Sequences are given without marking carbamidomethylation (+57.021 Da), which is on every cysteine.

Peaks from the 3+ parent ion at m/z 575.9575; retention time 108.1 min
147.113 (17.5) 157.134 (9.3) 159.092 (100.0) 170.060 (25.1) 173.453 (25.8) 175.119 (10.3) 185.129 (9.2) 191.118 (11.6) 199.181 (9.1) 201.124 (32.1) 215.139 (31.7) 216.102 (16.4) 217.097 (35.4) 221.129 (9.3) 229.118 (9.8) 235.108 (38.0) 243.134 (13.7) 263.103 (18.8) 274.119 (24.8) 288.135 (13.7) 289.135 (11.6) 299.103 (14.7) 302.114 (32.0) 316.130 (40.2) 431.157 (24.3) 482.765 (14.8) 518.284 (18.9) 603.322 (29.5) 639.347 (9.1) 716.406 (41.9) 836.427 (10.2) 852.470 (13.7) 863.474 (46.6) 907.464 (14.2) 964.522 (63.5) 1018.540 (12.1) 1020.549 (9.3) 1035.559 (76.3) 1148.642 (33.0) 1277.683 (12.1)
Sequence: FDWEIATFINRGEK
ID confidence: firm
Modifications: none | Theoretical neutral mass: 1724.8522 Da | Matched intensity: 74% | Bond coverage: 9 of 13 | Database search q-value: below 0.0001 | Source protein: Uncharacterized protein (HMPREF0397_0616, D5RBN1) | Location: 152-165 | Measured neutral mass: 1724.851 Da | Order taken from the database: F1-D2, N10-E13
Labelled peaks:
147.113 y1
603.322 y5
716.406 y6
863.474 y7
964.522 y8
482.765 y8^2
1035.559 y9
518.284 y9^2
1148.642 y10
1277.683 y11
639.347 y11^2
263.103 b2
1018.540 y9-NH3
235.108 a2
157.134 internal-IA-CO
185.129 internal-IA
215.139 internal-EI-CO
243.134 internal-EI
274.119 internal-DW-CO
288.135 internal-WE-CO
302.114 internal-DW
316.130 internal-WE
431.157 internal-DWE
159.092 imm(W)

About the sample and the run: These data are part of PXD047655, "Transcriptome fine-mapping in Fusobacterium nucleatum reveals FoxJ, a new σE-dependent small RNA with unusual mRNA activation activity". The analysed material came from Fusobacterium nucleatum subsp. nucleatum ATCC 23726. Conditions of this sample: strain: ATCC 23726; material: cells; genome: NZ_CP028109.1. Peptides were produced with trypsin as the protease. Fragmentation by HCD; spectra measured on Orbitrap Fusion.